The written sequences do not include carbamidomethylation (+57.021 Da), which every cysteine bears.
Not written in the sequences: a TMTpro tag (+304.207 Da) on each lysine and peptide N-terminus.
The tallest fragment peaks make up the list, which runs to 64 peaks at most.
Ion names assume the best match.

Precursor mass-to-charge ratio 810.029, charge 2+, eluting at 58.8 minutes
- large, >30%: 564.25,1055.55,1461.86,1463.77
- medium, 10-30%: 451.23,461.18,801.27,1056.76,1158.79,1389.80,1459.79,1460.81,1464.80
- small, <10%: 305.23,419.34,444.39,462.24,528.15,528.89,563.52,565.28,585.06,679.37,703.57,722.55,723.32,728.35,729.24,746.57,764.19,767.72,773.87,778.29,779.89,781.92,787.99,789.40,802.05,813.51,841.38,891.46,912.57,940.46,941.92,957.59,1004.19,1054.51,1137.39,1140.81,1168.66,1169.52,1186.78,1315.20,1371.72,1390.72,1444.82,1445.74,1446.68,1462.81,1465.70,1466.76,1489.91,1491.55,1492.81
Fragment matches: 451.23 y1 +K, 564.25 y2 +L, 679.37 y3 +D, 778.29 y4 +V, 891.46 y5 +I, 1158.79 y8 +PGI, 461.18 b1 +R, 728.35 b4 +PGI, 841.38 b5 +I, 940.46 b6 +V, 1055.55 b7 +D, 1168.66 b8 +L, 912.57 a6, 801.27 precursor-H2O^2, 462.24 b1 M+1, 565.28 y2 M+1, 729.24 b4 M+1, 1169.52 b8 M+1
Ranking:
- RPGIIVDLK	almost certain
Calculated monoisotopic mass: 1618.0427 Da | Bonds covered: 6 of 8 | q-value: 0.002 | Measured neutral mass: 1618.043 Da

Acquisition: The specimen is from Homo sapiens. The protein sample was treated with trypsin for digestion. Run on Orbitrap Fusion Lumos, fragmented with CID. Low-resolution MS/MS; allow 0.5 m/z on fragment masses.